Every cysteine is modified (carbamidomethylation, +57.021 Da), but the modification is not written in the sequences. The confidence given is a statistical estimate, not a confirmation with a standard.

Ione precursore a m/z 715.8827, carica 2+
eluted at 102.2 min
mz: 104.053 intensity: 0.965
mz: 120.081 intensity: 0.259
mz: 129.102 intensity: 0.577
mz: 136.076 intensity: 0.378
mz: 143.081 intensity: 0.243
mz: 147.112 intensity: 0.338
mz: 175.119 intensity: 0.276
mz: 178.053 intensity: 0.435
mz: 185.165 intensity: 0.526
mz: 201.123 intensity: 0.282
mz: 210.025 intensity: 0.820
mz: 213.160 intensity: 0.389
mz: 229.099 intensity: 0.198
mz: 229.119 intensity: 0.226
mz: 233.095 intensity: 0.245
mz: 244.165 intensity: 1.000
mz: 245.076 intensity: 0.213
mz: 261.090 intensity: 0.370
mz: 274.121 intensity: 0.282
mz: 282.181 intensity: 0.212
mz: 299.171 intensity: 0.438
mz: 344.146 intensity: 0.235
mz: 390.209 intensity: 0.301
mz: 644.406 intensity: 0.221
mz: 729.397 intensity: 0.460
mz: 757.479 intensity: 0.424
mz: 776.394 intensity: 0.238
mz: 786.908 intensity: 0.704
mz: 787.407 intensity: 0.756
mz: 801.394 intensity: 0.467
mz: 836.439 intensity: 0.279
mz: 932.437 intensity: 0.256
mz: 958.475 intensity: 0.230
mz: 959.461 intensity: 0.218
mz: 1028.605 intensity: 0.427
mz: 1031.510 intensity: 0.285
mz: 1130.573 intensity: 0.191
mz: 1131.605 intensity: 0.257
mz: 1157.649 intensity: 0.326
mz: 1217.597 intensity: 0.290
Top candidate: AAMEN[Deamidated]GVLTVTVPK, 95%
Calculated monoisotopic mass: 1429.7487 Da
Cleavages seen: 6 of 13
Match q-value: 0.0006
From protein: 17.6 kDa class I heat shock protein 2 (HSP17.6B, Q9ZW31)
Position in protein: 125-138
Neutral mass: 1429.751 Da
Fragment ions:
mz: 104.053 intensity: 0.965 ann: M immonium
mz: 120.081 intensity: 0.259 ann: ?
mz: 129.102 intensity: 0.577 ann: y1-H2O
mz: 136.076 intensity: 0.378 ann: ?
mz: 143.081 intensity: 0.243 ann: b2
mz: 147.112 intensity: 0.338 ann: y1
mz: 175.119 intensity: 0.276 ann: ?
mz: 178.053 intensity: 0.435 ann: ?
mz: 185.165 intensity: 0.526 ann: ?
mz: 201.123 intensity: 0.282 ann: ?
mz: 210.025 intensity: 0.820 ann: ?
mz: 213.160 intensity: 0.389 ann: ?
mz: 229.099 intensity: 0.198 ann: ?
mz: 229.119 intensity: 0.226 ann: ?
mz: 233.095 intensity: 0.245 ann: ?
mz: 244.165 intensity: 1.000 ann: y2
mz: 245.076 intensity: 0.213 ann: ?
mz: 261.090 intensity: 0.370 ann: ?
mz: 274.121 intensity: 0.282 ann: b3
mz: 282.181 intensity: 0.212 ann: ?
mz: 299.171 intensity: 0.438 ann: ?
mz: 344.146 intensity: 0.235 ann: ?
mz: 390.209 intensity: 0.301 ann: ?
mz: 644.406 intensity: 0.221 ann: ?
mz: 729.397 intensity: 0.460 ann: ?
mz: 757.479 intensity: 0.424 ann: y7
mz: 776.394 intensity: 0.238 ann: ?
mz: 786.908 intensity: 0.704 ann: ?
mz: 787.407 intensity: 0.756 ann: ?
mz: 801.394 intensity: 0.467 ann: ?
mz: 836.439 intensity: 0.279 ann: ?
mz: 932.437 intensity: 0.256 ann: ?
mz: 958.475 intensity: 0.230 ann: ?
mz: 959.461 intensity: 0.218 ann: ?
mz: 1028.605 intensity: 0.427 ann: y10
mz: 1031.510 intensity: 0.285 ann: ?
mz: 1130.573 intensity: 0.191 ann: ?
mz: 1131.605 intensity: 0.257 ann: ?
mz: 1157.649 intensity: 0.326 ann: y11
mz: 1217.597 intensity: 0.290 ann: ?

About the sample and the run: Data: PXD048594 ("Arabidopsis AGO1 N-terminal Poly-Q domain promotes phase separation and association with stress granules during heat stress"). Derived from Arabidopsis thaliana. Recorded for this sample: material: seedlings, GFP immunoprecipitate. Cleavage enzyme: trypsin. MS instrument: Q Exactive Plus.